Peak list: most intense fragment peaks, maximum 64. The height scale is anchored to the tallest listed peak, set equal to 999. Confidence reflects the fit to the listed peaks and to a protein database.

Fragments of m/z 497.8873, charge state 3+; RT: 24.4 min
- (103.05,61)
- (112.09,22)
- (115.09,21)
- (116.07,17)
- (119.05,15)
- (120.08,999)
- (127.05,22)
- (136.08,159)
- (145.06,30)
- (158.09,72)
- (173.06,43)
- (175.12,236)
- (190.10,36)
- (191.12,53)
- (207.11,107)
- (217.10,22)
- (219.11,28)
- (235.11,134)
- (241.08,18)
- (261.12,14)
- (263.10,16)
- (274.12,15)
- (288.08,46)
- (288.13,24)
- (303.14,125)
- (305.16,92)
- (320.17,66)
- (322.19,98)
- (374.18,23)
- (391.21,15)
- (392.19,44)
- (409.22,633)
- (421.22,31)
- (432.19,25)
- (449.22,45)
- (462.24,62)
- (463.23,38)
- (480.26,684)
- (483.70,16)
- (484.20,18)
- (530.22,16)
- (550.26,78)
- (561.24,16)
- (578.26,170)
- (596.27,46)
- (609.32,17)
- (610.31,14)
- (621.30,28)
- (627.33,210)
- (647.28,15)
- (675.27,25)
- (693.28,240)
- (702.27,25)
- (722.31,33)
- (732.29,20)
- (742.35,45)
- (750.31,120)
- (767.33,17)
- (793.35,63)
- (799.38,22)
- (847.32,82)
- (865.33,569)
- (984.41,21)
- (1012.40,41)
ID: YREEN(deam)GDFASFR (99%)
Modified residues: deamidation on N5
Formula: C65H90N18O23
Calculated monoisotopic mass: 1490.6426 Da
Matched intensity: 91%
Neutral mass: 1490.640 Da
Order not fixed by the main ion series: Y1-R2
Identified fragments: 112.09: imm. R-17 | 120.08: imm. F | 136.08: imm. Y | 145.06: int. N(deam)G-28 | 158.09: y1-17 | 173.06: int. N(deam)G | 175.12: y1 | 191.12: int. FA-28 | 207.11: int. SF-28 | 217.10: int. SF-18 | 219.11: int. FA | 235.11: int. SF | 263.10: int. DF | 288.08: int. N(deam)GD | 303.14: b2-17 | 305.16: y2-17 | 320.17: b2 | 322.19: y2 | 391.21: y3-18 | 392.19: y3-17 | 409.22: y3 | 421.22: a3 | 432.19: b3-17 | 449.22: b3 | 462.24: y4-18 | 463.23: y4-17 | 480.26: y4 | 530.22: int. REEN(deam) | 550.26: a4 | 578.26: b4 | 609.32: y5-18 | 627.33: y5 | 675.27: b5-18 | 693.28: b5 | 722.31: a6 | 732.29: b6-18 | 742.35: y6 | 750.31: b6 | 799.38: y7 | 847.32: b7-18 | 865.33: b7 | 984.41: a8 | 1012.40: b8

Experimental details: Species sampled: Ursus arctos arctos. The sample: material: blood plasma (EDTA); extract: 50K MWCO filter permeate. Digestion enzyme: trypsin. The fragmentation method was HCD, and the measurements were made on Q Exactive HF.